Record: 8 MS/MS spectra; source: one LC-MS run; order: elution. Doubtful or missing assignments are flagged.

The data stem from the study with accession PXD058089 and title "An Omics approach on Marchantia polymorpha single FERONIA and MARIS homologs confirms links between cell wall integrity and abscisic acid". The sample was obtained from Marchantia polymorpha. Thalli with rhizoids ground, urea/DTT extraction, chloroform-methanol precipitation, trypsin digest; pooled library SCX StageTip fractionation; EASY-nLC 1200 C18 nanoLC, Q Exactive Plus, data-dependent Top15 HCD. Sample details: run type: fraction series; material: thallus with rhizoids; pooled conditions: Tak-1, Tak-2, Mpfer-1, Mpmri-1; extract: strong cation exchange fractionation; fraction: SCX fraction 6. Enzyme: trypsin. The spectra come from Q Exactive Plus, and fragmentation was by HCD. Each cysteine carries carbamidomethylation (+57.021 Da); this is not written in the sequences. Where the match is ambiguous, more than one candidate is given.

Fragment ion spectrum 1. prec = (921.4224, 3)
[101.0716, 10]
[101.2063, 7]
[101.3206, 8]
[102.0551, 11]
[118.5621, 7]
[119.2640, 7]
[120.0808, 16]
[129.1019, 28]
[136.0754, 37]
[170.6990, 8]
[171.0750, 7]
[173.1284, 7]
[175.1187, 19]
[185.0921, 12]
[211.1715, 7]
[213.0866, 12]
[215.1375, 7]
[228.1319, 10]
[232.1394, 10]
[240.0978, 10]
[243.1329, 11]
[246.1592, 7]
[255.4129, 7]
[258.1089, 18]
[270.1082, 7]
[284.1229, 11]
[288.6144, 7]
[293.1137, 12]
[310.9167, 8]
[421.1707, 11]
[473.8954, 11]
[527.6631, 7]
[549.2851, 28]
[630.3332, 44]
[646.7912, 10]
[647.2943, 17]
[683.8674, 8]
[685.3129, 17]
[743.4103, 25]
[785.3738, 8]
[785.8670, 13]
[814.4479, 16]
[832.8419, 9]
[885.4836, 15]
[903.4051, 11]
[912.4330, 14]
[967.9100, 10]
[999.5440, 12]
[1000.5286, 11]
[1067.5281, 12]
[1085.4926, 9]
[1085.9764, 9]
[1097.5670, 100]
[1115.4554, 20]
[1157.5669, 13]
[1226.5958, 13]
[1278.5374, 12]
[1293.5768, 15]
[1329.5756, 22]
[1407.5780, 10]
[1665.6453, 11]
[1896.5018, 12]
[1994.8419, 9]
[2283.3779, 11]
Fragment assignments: 101.0716 (imm. Q); 102.0551 (imm. E); 120.0808 (imm. F); 136.0754 (imm. Y); 175.1187 (y1); 185.0921 (int PD-28); 213.0866 (int PD); 228.1319 (int GGL); 232.1394 (y2); 240.0978 (int EQ-18); 258.1089 (int EQ); 284.1229 (int PDA); 293.1137 (int YE); 421.1707 (int YEQ); 549.2851 (y12^2+); 630.3332 (y7); 743.4103 (y8); 814.4479 (y9); 832.8419 (b13^2+); 885.4836 (y10); 1000.5286 (y11); 1085.9764 (b19-18^2+); 1097.5670 (y12); 1115.4554 (b9); 1226.5958 (y13); 1278.5374 (b10); 1407.5780 (b11)
Proposed peptide: KFGYEM[Oxidation]EDVYEQEPDAALGNGGLGR isolated at M+1 (0.99)
Bonds covered: 12 of 24
Species: Marchantia polymorpha

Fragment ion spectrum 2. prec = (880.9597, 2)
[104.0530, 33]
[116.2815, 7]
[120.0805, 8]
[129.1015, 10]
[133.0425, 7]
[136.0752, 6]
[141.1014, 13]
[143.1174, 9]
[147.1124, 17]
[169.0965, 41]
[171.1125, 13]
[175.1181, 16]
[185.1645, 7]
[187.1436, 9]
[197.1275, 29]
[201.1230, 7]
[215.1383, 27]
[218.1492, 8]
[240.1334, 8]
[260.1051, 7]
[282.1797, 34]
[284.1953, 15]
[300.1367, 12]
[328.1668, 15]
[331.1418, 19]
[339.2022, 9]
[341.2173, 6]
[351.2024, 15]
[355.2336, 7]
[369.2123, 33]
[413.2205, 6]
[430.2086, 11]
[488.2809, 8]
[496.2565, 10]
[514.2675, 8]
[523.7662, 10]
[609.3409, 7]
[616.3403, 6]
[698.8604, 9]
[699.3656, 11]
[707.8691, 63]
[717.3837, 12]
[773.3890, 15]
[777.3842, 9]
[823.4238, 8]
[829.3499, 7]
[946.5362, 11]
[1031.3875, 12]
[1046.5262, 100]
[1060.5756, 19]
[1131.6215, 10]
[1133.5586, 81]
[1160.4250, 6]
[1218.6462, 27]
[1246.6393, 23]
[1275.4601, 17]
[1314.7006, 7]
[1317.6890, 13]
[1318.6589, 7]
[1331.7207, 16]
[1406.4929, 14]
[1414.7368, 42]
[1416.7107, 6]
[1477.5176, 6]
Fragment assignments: 104.0530 (imm. M); 129.1015 (y1-18); 141.1014 (int PA-28); 143.1174 (int VA-28); 147.1124 (y1); 169.0965 (int PA); 171.1125 (int VA); 187.1436 (a2); 197.1275 (b2-18); 201.1230 (y2-17); 215.1383 (b2); 218.1492 (y2); 282.1797 (int PAL); 300.1367 (int MPA); 328.1668 (b3-18); 369.2123 (int PALS); 413.2205 (int MPAL); 488.2809 (y5); 496.2565 (b5-18); 514.2675 (b5); 523.7662 (y10^2+); 609.3409 (b6-18); 616.3403 (y6); 698.8604 (y14-18^2+); 699.3656 (y14-18^2+ iso1); 707.8691 (y14^2+); 717.3837 (y7); 773.3890 (y15^2+); 1046.5262 (y10); 1133.5586 (y11); 1246.6393 (y12); 1317.6890 (y13); 1414.7368 (y14)
Proposed peptide: ITMPALSPTMTQGNVAK isolated at M+1 (0.99)
Bonds covered: 11 of 16

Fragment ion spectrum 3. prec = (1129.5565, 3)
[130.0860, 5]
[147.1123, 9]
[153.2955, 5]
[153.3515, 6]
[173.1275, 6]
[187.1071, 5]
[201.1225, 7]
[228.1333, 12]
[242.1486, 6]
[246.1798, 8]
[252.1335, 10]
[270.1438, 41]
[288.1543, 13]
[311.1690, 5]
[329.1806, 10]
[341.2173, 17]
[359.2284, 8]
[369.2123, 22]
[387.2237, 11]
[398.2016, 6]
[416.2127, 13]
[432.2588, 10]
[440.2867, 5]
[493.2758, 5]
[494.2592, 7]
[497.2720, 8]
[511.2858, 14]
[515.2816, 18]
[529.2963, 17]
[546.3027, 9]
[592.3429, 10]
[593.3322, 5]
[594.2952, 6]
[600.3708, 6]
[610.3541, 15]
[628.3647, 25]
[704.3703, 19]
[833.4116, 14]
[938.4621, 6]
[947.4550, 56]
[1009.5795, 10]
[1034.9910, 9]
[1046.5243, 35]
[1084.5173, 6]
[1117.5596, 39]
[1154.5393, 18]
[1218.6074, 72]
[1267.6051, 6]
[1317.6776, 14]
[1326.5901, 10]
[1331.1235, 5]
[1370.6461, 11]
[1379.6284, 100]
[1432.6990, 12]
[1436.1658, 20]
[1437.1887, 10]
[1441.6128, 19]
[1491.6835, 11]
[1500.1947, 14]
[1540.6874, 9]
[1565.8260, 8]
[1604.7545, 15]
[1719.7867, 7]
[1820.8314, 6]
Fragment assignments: 130.0860 (y1-17); 147.1123 (y1); 173.1275 (int TV-28); 187.1071 (b2); 201.1225 (int TV); 228.1333 (int VQ); 242.1486 (int QL); 246.1798 (y2); 270.1438 (b3-18); 288.1543 (b3); 311.1690 (int TVQ-18); 329.1806 (int TVQ); 341.2173 (int VQL); 359.2284 (a4); 369.2123 (b4-18); 387.2237 (b4); 416.2127 (int STVQ); 432.2588 (y3); 497.2720 (b5-18); 515.2816 (b5); 546.3027 (y4); 594.2952 (int PGARPD); 600.3708 (a6); 610.3541 (b6-18); 628.3647 (b6); 704.3703 (y6); 833.4116 (y7); 947.4550 (y8); 1009.5795 (b10); 1034.9910 (b21^2+); 1046.5243 (y9); 1084.5173 (b22^2+); 1117.5596 (y10); 1218.6074 (y11); 1317.6776 (y12); 1331.1235 (y26^2+); 1370.6461 (y27-18^2+); 1432.6990 (y13); 1565.8260 (b16); 1604.7545 (y15); 1719.7867 (y16); 1820.8314 (y17)
Proposed peptide: VSTVQLPGARPDASSVTDGDDVTAVNEGTNWVK isolated at M+1 (0.99)
Bonds covered: 22 of 32
Species: Marchantia polymorpha

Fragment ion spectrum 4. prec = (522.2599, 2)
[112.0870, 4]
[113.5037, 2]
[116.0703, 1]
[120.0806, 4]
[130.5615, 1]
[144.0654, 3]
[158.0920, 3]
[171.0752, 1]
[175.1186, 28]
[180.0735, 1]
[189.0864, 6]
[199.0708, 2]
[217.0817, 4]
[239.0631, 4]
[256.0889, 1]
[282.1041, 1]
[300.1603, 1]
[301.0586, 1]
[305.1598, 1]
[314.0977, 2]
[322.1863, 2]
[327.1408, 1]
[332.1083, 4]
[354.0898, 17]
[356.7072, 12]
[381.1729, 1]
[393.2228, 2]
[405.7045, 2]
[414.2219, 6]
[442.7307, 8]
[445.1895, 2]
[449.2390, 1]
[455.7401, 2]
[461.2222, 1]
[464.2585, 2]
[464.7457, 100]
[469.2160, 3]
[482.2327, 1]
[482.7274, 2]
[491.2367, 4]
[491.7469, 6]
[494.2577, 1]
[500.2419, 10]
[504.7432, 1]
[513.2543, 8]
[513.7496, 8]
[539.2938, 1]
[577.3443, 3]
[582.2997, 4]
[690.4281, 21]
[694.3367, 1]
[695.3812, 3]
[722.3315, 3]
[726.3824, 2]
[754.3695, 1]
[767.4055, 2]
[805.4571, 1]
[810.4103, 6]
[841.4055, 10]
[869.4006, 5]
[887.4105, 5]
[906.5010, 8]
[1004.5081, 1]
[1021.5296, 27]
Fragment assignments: 112.0870 (imm. R-17); 120.0806 (imm. F); 158.0920 (y1-17); 175.1186 (y1); 239.0631 (b2); 305.1598 (y2-17); 322.1863 (y2); 354.0898 (b3); 393.2228 (y3); 464.2585 (y4); 513.2543 (precursor-18^2+); 513.7496 (precursor-17^2+); 577.3443 (y5); 690.4281 (y6); 694.3367 (a7); 722.3315 (b7); 805.4571 (y7); 841.4055 (a8); 869.4006 (b8); 906.5010 (y8)
Proposed peptide: DTDILAAFR + a sodium ion in place of a proton (+21.982 Da) (site open) (0.90)
Species: Marchantia polymorpha

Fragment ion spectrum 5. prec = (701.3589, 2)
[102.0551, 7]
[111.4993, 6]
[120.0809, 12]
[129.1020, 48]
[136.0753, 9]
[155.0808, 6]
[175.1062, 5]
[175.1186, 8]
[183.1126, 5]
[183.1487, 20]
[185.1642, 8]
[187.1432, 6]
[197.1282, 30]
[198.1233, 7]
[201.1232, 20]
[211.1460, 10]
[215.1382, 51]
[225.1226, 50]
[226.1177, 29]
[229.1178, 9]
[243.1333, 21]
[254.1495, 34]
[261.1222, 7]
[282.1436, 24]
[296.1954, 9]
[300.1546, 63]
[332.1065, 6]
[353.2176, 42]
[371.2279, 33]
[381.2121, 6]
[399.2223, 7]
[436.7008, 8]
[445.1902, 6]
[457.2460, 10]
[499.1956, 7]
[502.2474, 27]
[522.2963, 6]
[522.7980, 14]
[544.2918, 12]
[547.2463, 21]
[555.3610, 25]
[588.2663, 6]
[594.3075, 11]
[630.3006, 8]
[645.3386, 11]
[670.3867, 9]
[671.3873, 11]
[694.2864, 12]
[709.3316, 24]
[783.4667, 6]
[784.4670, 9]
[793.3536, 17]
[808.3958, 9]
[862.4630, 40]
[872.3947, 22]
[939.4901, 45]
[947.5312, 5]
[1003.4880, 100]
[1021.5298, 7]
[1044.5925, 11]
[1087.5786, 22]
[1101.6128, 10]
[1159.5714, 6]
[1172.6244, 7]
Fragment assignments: 102.0551 (a1); 136.0753 (imm. Y); 215.1382 (a2); 225.1226 (b2-18); 243.1333 (b2); 254.1495 (int GVP); 282.1436 (b3-18); 300.1546 (b3); 371.2279 (a4); 381.2121 (b4-18); 399.2223 (b4); 457.2460 (int PIVM[Oxidation]); 499.1956 (int VM[Oxidation]HD); 502.2474 (y8^2+); 547.2463 (y4); 594.3075 (int PIVM[Oxidation]H); 694.2864 (y5); 709.3316 (int PIVM[Oxidation]HD); 793.3536 (y6); 939.4901 (y8-64); 1003.4880 (y8); 1159.5714 (y10)
Proposed peptide: ELGVPIVM[Oxidation]HDYL (0.99)
Precursor mass error: +1.6 ppm
Bonds covered: 6 of 11
Species: Marchantia polymorpha

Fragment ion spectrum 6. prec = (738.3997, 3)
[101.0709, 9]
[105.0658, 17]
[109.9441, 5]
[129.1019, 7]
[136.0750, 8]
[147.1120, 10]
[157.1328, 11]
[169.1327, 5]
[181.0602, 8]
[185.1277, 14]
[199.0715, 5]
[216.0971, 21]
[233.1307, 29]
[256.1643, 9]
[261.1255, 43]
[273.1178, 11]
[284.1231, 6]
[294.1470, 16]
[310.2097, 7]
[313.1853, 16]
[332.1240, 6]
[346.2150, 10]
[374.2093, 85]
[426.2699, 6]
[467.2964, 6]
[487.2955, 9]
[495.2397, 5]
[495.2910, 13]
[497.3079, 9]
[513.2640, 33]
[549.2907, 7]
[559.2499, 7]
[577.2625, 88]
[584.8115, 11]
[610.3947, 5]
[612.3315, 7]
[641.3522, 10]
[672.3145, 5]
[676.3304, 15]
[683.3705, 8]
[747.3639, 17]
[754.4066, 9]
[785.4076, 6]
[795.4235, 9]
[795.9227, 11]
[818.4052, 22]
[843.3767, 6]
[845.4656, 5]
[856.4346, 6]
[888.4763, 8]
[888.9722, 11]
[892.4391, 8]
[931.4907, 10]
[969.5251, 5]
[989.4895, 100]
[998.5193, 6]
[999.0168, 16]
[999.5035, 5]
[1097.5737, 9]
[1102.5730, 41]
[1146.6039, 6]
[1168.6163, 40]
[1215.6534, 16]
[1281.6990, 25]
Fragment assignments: 101.0709 (imm. Q); 129.1019 (y1-18); 147.1120 (y1); 157.1328 (a2); 185.1277 (b2); 256.1643 (int LAA); 284.1231 (int PAD); 294.1470 (y2); 313.1853 (b3); 426.2699 (b4); 497.3079 (b5); 513.2640 (y5-64); 549.2907 (b10^2+); 559.2499 (y5-18); 577.2625 (y5); 584.8115 (b11^2+); 610.3947 (b6); 612.3315 (y6-64); 641.3522 (b12^2+); 676.3304 (y6); 683.3705 (y7-64); 747.3639 (y7); 754.4066 (y8-64); 818.4052 (y8); 931.4907 (y9); 1097.5737 (b10); 1168.6163 (b11); 1281.6990 (b12)
Proposed peptide: ALQLALEDKDAILAAVPADM[Oxidation]K isolated at M+1 (0.99)
Bonds covered: 14 of 20
Species: Marchantia polymorpha

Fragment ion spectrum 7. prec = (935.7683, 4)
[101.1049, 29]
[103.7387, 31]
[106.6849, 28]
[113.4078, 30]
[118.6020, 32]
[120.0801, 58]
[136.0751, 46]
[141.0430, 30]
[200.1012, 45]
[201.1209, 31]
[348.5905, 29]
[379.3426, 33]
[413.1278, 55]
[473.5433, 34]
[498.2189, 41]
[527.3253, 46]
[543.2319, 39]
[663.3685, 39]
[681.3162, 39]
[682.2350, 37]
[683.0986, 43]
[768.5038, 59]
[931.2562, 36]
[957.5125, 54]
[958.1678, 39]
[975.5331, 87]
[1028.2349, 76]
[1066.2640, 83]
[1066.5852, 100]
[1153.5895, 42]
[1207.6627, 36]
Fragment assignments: 101.1049 (imm. K); 200.1012 (b2); 413.1278 (b4-17); 527.3253 (y5); 543.2319 (b5); 768.5038 (y7); 957.5125 (y29^3+); 975.5331 (y21^2+); 1028.2349 (y31^3+); 1207.6627 (y25^2+)
Proposed peptide: QADDIILVIDEVHTLIGAGAAEGAIDAANILKPALAR isolated at M+2 (0.60)

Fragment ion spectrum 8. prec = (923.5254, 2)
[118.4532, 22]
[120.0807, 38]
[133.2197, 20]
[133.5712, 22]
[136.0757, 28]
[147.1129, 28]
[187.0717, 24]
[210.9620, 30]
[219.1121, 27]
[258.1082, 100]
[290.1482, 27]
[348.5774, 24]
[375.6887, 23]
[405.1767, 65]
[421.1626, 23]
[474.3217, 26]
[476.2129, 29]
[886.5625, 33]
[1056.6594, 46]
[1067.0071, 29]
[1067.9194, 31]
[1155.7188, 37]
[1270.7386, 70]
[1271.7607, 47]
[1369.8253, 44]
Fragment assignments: 120.0807 (imm. F); 147.1129 (y1); 187.0717 (b2); 219.1121 (int AF); 258.1082 (b3); 290.1482 (int AAF); 405.1767 (b4); 474.3217 (y4); 476.2129 (b5); 886.5625 (y8); 1056.6594 (y10); 1155.7188 (y11); 1270.7386 (y12); 1369.8253 (y13)
Proposed peptide: DAAFAVDVAVDALITLLK isolated at M+1 (0.99)
Bonds covered: 10 of 17